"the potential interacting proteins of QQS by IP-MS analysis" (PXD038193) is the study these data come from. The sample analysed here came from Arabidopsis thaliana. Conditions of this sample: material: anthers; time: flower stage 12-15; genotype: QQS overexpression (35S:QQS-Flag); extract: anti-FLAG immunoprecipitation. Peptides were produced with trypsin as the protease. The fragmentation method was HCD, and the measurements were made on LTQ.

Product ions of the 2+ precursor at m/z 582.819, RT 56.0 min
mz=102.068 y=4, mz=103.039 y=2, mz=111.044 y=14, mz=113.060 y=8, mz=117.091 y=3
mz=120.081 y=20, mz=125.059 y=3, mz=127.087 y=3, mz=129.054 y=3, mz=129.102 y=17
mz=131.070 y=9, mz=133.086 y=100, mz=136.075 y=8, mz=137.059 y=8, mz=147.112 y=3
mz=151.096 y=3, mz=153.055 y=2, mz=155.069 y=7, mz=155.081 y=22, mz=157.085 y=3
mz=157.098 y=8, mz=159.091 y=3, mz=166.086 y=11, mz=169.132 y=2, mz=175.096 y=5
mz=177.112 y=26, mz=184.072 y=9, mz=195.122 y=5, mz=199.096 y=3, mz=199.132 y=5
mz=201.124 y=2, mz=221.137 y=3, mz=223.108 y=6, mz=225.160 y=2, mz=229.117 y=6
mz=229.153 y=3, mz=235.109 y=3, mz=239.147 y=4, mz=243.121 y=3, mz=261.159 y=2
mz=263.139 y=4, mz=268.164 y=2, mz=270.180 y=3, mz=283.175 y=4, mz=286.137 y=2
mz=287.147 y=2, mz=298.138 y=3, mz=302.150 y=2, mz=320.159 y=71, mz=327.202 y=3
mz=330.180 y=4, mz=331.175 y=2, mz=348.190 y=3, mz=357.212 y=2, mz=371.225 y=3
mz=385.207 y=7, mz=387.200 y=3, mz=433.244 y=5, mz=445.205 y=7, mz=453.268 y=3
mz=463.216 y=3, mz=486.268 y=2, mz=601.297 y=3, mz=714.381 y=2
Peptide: GVIDLSFLPGF (99%)
Modified residues: none
Theoretical neutral mass: 1163.6227 Da
Intensity explained: 33%
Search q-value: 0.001
Residues whose order the peaks leave open: G1-V2, L5-F7
Ions assigned: 166.086 y1, 223.108 y2, 320.159 y3, 433.244 y4, 157.098 b2, 270.180 b3, 385.207 b4, 302.150 y3-H2O, 714.381 b7-H2O, 129.102 a2, 357.212 a4, 268.164 internal-LPG, 330.180 internal-LSF-H2O, 348.190 internal-LSF, 463.216 internal-DLSF, 120.081 Imm-F